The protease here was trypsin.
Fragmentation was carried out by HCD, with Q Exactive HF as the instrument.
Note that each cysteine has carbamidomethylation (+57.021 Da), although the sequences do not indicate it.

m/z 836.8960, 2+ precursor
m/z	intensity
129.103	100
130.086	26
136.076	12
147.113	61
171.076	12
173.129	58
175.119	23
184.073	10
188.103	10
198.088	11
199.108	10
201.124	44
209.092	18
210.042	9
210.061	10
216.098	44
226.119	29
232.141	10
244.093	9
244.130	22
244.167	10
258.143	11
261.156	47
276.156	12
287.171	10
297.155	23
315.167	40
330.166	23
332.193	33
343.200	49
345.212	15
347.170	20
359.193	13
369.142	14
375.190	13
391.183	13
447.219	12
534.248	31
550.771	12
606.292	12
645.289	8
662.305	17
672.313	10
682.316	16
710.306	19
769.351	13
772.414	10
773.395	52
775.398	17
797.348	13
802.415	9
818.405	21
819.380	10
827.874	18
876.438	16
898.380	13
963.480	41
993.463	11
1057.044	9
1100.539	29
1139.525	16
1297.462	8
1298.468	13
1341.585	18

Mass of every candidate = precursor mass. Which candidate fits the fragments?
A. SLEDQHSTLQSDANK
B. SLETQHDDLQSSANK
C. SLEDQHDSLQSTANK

Answer: A, SLEDQHSTLQSDANK.

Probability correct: 99%
Identified fragments:
* 147.11 = y1
* 261.16 = y2
* 332.19 = y3
* 447.22 = y4
* 534.25 = y5
* 662.31 = y6
* 775.40 = y7
* 876.44 = y8
* 963.48 = y9
* 1100.54 = y10
* 550.77 = y10 2+
* 672.31 = y12 2+
* 201.12 = b2
* 330.17 = b3
* 710.31 = b6
* 797.35 = b7
* 898.38 = b8
* 1139.53 = b10
* 1341.59 = b12
* 129.10 = y1-H2O
* 130.09 = y1-NH3
* 244.13 = y2-NH3
* 315.17 = y3-NH3
* 645.29 = y6-NH3
* 606.29 = y11-NH3 2+
* 993.46 = b9-H2O
* 173.13 = a2
* 682.32 = a6
* 769.35 = a7
* 827.87 = parent-H2O 2+
* 188.10 = internal-QS-CO
* 198.09 = internal-QS-H2O
* 216.10 = internal-QS
* 244.09 = internal-DQ
* 343.20 = internal-TLQ